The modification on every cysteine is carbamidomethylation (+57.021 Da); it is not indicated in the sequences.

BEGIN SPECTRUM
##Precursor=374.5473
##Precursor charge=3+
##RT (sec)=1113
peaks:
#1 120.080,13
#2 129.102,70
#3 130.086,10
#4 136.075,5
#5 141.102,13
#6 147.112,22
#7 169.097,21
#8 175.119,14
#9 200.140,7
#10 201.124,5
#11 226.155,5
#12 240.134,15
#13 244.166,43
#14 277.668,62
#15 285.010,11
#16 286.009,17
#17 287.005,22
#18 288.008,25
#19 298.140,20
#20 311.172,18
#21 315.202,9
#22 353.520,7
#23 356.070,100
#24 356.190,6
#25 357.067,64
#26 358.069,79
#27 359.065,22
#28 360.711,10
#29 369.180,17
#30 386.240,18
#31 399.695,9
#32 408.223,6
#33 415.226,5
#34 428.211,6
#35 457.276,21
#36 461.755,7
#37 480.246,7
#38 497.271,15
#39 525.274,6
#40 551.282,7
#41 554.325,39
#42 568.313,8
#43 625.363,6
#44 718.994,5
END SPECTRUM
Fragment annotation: 147.112 -> y1 +K, 244.166 -> y2 +P, 315.202 -> y3 +A, 386.240 -> y4 +A, 457.276 -> y5 +A, 554.325 -> y6 +P, 277.668 -> y6 2+, 625.363 -> y7 +A, 461.755 -> y10 2+ +PAE, 200.140 -> b2 +AK, 497.271 -> b5 +PAE, 568.313 -> b6 +A, 129.102 -> y1-H2O, 130.086 -> y1-NH3, 226.155 -> y2-H2O, 480.246 -> b5-NH3, 240.134 -> b5-H2O 2+, 551.282 -> b6-NH3, 298.140 -> internal PAE, 311.172 -> internal APAA, 408.223 -> internal PAAAP
Putative peptide: AKPAEAPAAAPK - 99%
Chemical formula: C50H84N14O15
Theoretical neutral mass: 1120.6241 Da
Bonds covered: 8 of 11
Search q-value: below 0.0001
Precursor neutral mass: 1120.620 Da
Stretches of unproven order: A1-K2, P3-E5

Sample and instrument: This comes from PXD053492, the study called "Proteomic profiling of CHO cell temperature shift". In terms of species, the sample is from Cricetulus griseus. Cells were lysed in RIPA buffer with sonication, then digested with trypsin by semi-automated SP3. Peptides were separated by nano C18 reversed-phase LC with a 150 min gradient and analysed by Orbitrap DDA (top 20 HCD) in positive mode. Conditions of this sample: strain: CHO-K1 (monoclonal antibody producing); material: cells; medium: SFM-II; treatment: temperature shift to 31 °C. Digest: trypsin. Instrument and fragmentation method: Orbitrap Eclipse, HCD.